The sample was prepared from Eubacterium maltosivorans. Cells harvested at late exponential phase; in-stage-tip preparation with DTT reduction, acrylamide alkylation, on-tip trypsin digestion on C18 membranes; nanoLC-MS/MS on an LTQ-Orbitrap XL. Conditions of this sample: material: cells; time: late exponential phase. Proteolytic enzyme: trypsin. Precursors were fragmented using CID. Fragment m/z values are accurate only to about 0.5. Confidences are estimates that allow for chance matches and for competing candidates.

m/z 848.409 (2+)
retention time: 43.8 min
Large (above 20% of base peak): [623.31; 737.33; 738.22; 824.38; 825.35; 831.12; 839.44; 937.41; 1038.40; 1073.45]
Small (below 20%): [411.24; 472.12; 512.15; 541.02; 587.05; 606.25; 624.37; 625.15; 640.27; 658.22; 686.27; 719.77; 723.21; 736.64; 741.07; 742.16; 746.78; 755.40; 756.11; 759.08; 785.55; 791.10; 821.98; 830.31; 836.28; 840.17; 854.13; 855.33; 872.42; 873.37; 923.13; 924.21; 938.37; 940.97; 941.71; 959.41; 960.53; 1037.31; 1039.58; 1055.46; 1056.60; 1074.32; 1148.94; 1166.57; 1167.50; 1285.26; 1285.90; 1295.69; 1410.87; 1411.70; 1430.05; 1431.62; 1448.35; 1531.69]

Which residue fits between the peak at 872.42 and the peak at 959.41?
Taking the difference yields 86.99, in agreement with serine (S), residue mass 87.03.

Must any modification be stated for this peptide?
No, there is none to report.

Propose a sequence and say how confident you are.
VSVDEQTISNPDYTK
Certainty: almost certain, 99%

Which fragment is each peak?
- 411.24: y3
- 512.15: b5-H2O
- 606.25: y5-NH3
- 623.31: y5
- 624.37: y5 M+1
- 640.27: b6-H2O
- 658.22: b6
- 737.33: y6
- 738.22: y6 M+1
- 755.40: y13^2
- 824.38: y7
- 825.35: y7 M+1
- 839.44: prec-H2O^2
- 840.17: prec-NH3^2
- 872.42: b8
- 873.37: b8 M+1
- 937.41: y8
- 938.37: y8 M+1
- 959.41: b9
- 1038.40: y9
- 1039.58: y9 M+1
- 1055.46: b10-H2O
- 1056.60: b10-H2O M+1
- 1073.45: b10
- 1074.32: b10 M+1
- 1166.57: y10
- 1295.69: y11
- 1431.62: b13-NH3
- 1531.69: b14-H2O

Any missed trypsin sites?
No missed cleavages.

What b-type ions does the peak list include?
b6, b8, b9 and b10.

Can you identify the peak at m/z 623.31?
The signal at m/z 623.31 corresponds to y5, namely the last 5 residues (PDYTK), charge 1+.